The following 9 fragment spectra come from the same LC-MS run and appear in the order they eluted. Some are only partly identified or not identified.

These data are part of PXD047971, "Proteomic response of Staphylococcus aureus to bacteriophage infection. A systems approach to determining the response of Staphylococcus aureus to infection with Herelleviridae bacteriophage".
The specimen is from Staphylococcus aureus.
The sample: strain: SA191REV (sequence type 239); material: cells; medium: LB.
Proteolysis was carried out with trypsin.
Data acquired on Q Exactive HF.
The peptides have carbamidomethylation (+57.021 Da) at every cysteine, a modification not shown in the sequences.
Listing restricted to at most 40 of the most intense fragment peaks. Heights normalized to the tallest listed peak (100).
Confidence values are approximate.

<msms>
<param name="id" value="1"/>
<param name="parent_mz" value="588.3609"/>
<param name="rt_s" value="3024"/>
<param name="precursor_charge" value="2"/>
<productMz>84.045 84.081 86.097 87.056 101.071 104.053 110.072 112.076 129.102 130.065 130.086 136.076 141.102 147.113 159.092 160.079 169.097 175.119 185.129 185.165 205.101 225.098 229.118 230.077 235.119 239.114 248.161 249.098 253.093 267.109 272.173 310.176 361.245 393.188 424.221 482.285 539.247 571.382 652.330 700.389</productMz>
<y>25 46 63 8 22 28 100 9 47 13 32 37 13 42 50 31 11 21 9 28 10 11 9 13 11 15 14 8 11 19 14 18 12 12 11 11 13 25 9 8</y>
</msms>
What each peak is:
| m/z | ion |
|---|---|
| 147.113 | y(1) +K |
| 248.161 | y(2) +T |
| 361.245 | y(3) +L |
| 571.382 | y(5) +PI |
| 482.285 | y(9)^2 |
| 129.102 | y(1)-H2O |
| 130.086 | y(1)-NH3 |
| 185.165 | a(2) |
| 393.188 | internal PASH |
| 84.081 | Imm-K-NH3 |
| 86.097 | Imm-L/I |
| 110.072 | Imm-H |
Call: LVPASHPILTK
Estimated probability: 99%
Precursor mass error: -0.1 ppm

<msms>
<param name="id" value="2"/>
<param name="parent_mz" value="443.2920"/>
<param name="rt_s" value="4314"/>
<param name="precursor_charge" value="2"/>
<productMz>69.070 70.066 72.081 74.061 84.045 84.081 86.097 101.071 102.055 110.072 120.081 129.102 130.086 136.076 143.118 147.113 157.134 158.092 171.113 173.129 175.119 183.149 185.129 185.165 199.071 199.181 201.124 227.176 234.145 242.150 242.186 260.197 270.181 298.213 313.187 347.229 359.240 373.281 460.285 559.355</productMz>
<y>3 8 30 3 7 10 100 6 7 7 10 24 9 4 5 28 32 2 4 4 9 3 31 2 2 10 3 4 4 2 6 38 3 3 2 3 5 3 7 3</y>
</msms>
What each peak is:
| m/z | ion |
|---|---|
| 147.113 | y(1) +K |
| 234.145 | y(2) +S |
| 347.229 | y(3) +L |
| 171.113 | b(2) +IG |
| 270.181 | b(3) +V |
| 129.102 | y(1)-H2O |
| 130.086 | y(1)-NH3 |
| 143.118 | a(2) |
| 242.186 | a(3) |
| 173.129 | internal LS-CO |
| 199.181 | internal IL-CO |
| 201.124 | internal LS |
| 227.176 | internal IL |
| 72.081 | Imm-V |
| 84.081 | Imm-K-NH3 |
| 86.097 | Imm-L/I |
Call: IGVGVILSK
Estimated probability: 99%
Precursor mass error: -0.1 ppm
Probable co-eluting peptide: ALQSAGLEVTAIR, 3+, precursor 443.59. Ions: y(1) 175.119, b(2) 185.129, b(3) 313.187, y(3) 359.240, y(4) 460.285, y(5) 559.355

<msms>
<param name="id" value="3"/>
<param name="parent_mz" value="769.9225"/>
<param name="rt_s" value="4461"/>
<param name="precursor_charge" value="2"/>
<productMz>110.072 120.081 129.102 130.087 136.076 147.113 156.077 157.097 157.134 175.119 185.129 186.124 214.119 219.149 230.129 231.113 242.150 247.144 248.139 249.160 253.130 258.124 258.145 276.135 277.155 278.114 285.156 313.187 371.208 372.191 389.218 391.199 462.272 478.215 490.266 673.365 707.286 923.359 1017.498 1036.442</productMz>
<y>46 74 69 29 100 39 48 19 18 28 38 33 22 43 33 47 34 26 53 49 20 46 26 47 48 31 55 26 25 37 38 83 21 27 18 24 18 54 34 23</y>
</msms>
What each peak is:
| m/z | ion |
|---|---|
| 147.113 | y(1) +K |
| 157.097 | b(2) +GV |
| 285.156 | b(3) +Q |
| 130.087 | y(1)-NH3 |
| 129.102 | a(2) |
| 110.072 | Imm-H |
Call: GVQMVHESLINALK
Estimated probability: 60%
Probable co-eluting peptide: QFILISENDSDEK, 2+, precursor 769.37. Ions: b(2) 276.135, b(3) 389.218, y(4) 478.215, y(6) 707.286, y(8) 923.359, y(9) 1036.442

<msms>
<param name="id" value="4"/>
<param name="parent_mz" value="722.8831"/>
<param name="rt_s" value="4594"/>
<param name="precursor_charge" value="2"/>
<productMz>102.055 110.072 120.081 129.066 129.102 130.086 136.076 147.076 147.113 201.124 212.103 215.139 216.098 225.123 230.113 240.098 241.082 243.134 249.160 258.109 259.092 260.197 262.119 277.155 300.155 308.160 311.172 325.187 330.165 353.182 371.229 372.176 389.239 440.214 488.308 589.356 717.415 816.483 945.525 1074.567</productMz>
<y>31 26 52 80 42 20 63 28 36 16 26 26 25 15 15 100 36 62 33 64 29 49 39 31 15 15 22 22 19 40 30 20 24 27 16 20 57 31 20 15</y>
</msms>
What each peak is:
| m/z | ion |
|---|---|
| 147.113 | y(1) +K |
| 260.197 | y(2) +L |
| 389.239 | y(3) +E |
| 488.308 | y(4) +V |
| 589.356 | y(5) +T |
| 717.415 | y(7) +GA |
| 816.483 | y(8) +V |
| 945.525 | y(9) +E |
| 1074.567 | y(10) +E |
| 258.109 | b(2) +EQ |
| 129.102 | y(1)-H2O |
| 130.086 | y(1)-NH3 |
| 371.229 | y(3)-H2O |
| 240.098 | b(2)-H2O |
| 241.082 | b(2)-NH3 |
| 353.182 | b(3)-H2O |
| 102.055 | a(1) |
| 230.113 | a(2) |
| 129.066 | internal GA |
| 201.124 | internal TV |
| 215.139 | internal LE-CO |
| 225.123 | internal LE-H2O |
| 243.134 | internal LE |
| 259.092 | internal EE |
| 330.165 | internal TVE |
| 372.176 | internal LEE |
Call: EQLEEVGATVELK
Estimated probability: 99%
Precursor mass error: +4.1 ppm

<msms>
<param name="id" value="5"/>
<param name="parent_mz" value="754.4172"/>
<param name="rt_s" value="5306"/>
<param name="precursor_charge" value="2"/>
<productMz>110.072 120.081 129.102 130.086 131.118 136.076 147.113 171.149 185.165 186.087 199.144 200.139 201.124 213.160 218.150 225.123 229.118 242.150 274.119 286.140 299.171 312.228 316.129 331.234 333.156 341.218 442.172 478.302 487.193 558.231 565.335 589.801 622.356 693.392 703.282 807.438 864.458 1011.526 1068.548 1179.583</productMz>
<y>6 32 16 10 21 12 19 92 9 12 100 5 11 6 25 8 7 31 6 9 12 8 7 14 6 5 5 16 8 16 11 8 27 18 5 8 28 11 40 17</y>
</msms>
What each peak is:
| m/z | ion |
|---|---|
| 147.113 | y(1) +K |
| 218.150 | y(2) +A |
| 331.234 | y(3) +L |
| 478.302 | y(4) +F |
| 565.335 | y(5) +S |
| 622.356 | y(6) +G |
| 693.392 | y(7) +A |
| 807.438 | y(8) +N |
| 864.458 | y(9) +G |
| 1011.526 | y(10) +F |
| 1068.548 | y(11) +G |
| 199.144 | b(2) +VV |
| 312.228 | b(3) +I |
| 129.102 | y(1)-H2O |
| 130.086 | y(1)-NH3 |
| 200.139 | y(2)-H2O |
| 201.124 | y(2)-NH3 |
| 1179.583 | y(12)-NH3 |
| 589.801 | y(12)-H2O^2 |
| 171.149 | a(2) |
| 185.165 | internal VI-CO |
| 186.087 | internal QG |
| 213.160 | internal VI |
| 242.150 | internal IQ |
| 299.171 | internal IQG |
| 333.156 | internal QGF |
| 341.218 | internal VIQ |
| 120.081 | Imm-F |
Call: VVIQGFGNAGSFLAK
Estimated probability: 99%
Precursor mass error: +0.3 ppm

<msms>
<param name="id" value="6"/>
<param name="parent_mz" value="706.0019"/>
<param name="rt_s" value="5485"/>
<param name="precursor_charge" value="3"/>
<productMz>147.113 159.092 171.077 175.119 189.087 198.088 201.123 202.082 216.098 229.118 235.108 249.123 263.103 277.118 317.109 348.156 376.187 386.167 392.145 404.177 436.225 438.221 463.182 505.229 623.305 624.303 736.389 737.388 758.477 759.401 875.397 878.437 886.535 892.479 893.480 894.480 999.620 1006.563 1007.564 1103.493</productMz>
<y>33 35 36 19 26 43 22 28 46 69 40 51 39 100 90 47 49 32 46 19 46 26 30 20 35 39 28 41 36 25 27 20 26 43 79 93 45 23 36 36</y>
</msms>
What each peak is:
| m/z | ion |
|---|---|
| 175.119 | y(1) +R |
| 875.397 | y(7) |
| 1103.493 | y(9) +PM |
| 159.092 | Imm-W |
Call: LLHGMWQFPMFESEHAR
Estimated probability: 60%

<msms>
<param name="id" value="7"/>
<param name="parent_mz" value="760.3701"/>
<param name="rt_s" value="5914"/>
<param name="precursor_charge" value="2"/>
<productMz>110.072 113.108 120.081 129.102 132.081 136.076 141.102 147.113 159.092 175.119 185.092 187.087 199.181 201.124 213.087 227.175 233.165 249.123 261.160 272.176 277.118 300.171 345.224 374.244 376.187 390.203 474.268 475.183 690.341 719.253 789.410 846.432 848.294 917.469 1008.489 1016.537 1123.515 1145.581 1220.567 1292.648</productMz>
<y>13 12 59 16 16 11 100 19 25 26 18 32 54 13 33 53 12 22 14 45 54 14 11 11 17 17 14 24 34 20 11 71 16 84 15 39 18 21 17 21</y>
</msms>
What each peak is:
| m/z | ion |
|---|---|
| 147.113 | y(1) +K |
| 1008.489 | y(8) |
| 1123.515 | y(9) +D |
| 1220.567 | y(10) +P |
| 300.171 | b(2) +LW |
| 129.102 | y(1)-H2O |
| 272.176 | a(2) |
| 120.081 | Imm-F |
| 159.092 | Imm-W |
Call: LWPDFDEDELIK
Estimated probability: 90%
Precursor mass error: +0.9 ppm
Probable co-eluting peptide: ILFEVAGVSEEVAR, 2+, precursor 759.91. Ions: y(1) 175.119, b(2) 227.175, y(3) 345.224, b(3) 374.244, y(4) 474.268, y(6) 690.341, y(7) 789.410, y(8) 846.432, y(9) 917.469, y(10) 1016.537, y(11) 1145.581, y(12) 1292.648

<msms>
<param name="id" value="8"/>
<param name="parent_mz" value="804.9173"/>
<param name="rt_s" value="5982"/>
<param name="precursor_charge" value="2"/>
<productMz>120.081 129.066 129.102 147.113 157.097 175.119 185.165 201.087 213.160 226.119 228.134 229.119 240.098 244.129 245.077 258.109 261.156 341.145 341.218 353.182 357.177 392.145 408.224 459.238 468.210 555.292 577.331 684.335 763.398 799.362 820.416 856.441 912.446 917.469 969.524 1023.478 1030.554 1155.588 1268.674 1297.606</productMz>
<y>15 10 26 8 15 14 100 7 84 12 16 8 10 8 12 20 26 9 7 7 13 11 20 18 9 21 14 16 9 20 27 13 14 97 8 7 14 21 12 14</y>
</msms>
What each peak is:
| m/z | ion |
|---|---|
| 147.113 | y(1) +K |
| 261.156 | y(2) +N |
| 408.224 | y(3) +F |
| 555.292 | y(4) +F |
| 684.335 | y(5) +E |
| 799.362 | y(6) +D |
| 912.446 | y(7) +L |
| 1297.606 | y(11) |
| 213.160 | b(2) +VL |
| 129.102 | y(1)-H2O |
| 244.129 | y(2)-NH3 |
| 1023.478 | y(8)-NH3 |
| 185.165 | a(2) |
| 129.066 | internal GA |
| 157.097 | internal VG |
| 201.087 | internal AE |
| 228.134 | internal VGA |
| 229.119 | internal LD |
| 240.098 | internal EQ-H2O |
| 245.077 | internal DE |
| 258.109 | internal EQ |
| 341.218 | internal LVGA |
| 357.177 | internal QLD |
| 392.145 | internal DEF |
| 120.081 | Imm-F |
Call: VLVGAEQLDEFFNK
Estimated probability: 99%
Precursor mass error: +0.3 ppm

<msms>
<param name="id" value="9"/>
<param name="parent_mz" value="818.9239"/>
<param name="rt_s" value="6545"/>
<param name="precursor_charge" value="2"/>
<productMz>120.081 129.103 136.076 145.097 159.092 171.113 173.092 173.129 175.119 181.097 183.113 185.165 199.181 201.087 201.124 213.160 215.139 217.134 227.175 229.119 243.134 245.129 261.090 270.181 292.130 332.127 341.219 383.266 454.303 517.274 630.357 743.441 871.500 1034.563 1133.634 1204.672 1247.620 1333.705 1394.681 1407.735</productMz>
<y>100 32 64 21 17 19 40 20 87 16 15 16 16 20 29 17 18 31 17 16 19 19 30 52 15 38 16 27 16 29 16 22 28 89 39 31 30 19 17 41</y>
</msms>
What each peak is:
| m/z | ion |
|---|---|
| 175.119 | y(1) +R |
| 517.274 | y(4) +NID |
| 630.357 | y(5) +L |
| 743.441 | y(6) +L |
| 871.500 | y(7) +Q |
| 1034.563 | y(8) +Y |
| 1133.634 | y(9) +V |
| 1204.672 | y(10) +A |
| 1333.705 | y(11) +E |
| 173.092 | b(2) +TA |
| 145.097 | a(2) |
| 171.113 | internal AV |
| 199.181 | internal LL-CO |
| 201.087 | internal EA |
| 201.124 | internal ID-CO |
| 227.175 | internal LL |
| 229.119 | internal ID |
| 261.090 | internal ME |
| 292.130 | internal YQ |
| 332.127 | internal AME |
| 341.219 | internal LLN |
| 454.303 | internal LLNI |
| 136.076 | Imm-Y |
Call: TAMEAVYQLLNIDR
Estimated probability: 99%
Precursor mass error: +2.6 ppm